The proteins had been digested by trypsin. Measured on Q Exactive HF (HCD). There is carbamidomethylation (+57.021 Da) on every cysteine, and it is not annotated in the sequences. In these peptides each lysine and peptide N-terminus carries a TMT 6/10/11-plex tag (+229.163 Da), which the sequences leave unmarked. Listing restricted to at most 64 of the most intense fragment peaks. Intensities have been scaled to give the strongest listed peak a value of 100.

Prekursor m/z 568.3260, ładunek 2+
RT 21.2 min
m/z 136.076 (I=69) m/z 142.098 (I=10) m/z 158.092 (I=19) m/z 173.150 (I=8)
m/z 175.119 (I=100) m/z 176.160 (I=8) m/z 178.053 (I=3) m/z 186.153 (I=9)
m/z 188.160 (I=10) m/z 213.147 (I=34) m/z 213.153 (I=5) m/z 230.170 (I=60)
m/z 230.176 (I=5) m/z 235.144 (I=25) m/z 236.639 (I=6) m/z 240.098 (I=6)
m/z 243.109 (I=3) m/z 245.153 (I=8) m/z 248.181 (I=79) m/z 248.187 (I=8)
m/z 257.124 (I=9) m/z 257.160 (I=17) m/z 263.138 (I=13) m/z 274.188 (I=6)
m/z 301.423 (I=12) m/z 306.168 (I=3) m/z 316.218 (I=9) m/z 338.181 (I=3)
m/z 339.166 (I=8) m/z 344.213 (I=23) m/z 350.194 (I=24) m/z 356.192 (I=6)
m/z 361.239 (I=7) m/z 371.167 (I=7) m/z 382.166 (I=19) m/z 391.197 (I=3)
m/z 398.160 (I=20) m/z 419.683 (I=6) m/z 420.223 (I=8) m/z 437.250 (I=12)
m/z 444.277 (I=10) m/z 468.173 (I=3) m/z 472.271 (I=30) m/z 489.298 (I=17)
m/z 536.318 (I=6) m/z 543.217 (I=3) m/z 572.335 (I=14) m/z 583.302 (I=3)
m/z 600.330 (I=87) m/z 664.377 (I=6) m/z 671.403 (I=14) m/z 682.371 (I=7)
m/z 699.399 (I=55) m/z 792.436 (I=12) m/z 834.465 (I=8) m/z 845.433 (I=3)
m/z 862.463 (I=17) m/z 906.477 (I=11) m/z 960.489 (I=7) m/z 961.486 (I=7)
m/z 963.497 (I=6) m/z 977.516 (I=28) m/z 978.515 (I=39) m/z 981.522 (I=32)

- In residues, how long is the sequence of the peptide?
  A total of 7 residues.

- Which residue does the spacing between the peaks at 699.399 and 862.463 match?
  They sit 163.064 apart, and that matches tyrosine (Y) (residue mass 163.063).

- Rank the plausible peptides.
  NQQVYVR
Reliability: 0.99
Could also be: none

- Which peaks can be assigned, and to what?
  Imm-Y = 136.076, y1-NH3 = 158.092, y1 = 175.119, intact tag = 230.170, int. VY-CO = 235.144, int. QQ = 257.124, y2-NH3 = 257.160, int. VY = 263.138, y2 = 274.188, a1 = 316.218, b1 = 344.213, int. QQV = 356.192, int. QVY = 391.197, y3-NH3 = 420.223, y3 = 437.250, a2 = 444.277, b2 = 472.271, y4 = 536.318, a3 = 572.335, b3-NH3 = 583.302, b3 = 600.330, y5 = 664.377, a4 = 671.403, b4-NH3 = 682.371, b4 = 699.399, y6 = 792.436, a5 = 834.465, b5-NH3 = 845.433, b5 = 862.463